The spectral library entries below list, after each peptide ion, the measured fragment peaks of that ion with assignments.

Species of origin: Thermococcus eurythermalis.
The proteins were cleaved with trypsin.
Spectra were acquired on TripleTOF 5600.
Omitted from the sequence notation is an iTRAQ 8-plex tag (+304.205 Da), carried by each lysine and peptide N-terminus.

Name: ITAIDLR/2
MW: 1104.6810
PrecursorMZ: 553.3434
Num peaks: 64
136.074 2
139.084 2
141.092 4
143.105 5
145.098 2
145.108 2
147.108 5
156.112 3
158.092 5 y1-NH3+
159.102 2
160.086 3
163.096 4
163.110 2
175.118 16 y1+
201.182 8
203.182 5
205.191 2
219.192 5
221.193 2
223.199 2
268.163 2
271.178 9 y2-NH3+
288.203 100 y2+
304.226 2
305.203 6
305.218 4
313.198 3
386.203 2 y3-NH3+
386.217 2
390.294 3 a1+
390.309 2
401.208 2
403.232 2 y3+
418.294 18 b1+
451.308 3
475.318 2
501.316 2
501.331 2 b2-H2O+
519.351 4 b2+
572.367 3 b3-H2O+
587.343 2 y5+
587.362 3
590.380 7 b3+
688.396 21 y6+
703.444 2
703.474 3 b4+
760.431 3
801.446 3
801.481 23
801.506 7
818.450 4
818.488 20 b5+
818.514 13
884.484 2
887.516 2
941.547 2
941.583 2
957.584 3
959.562 4
959.590 6
961.592 4
963.578 3
963.615 2
1105.685 33 precursor+
Estimated probability: 99%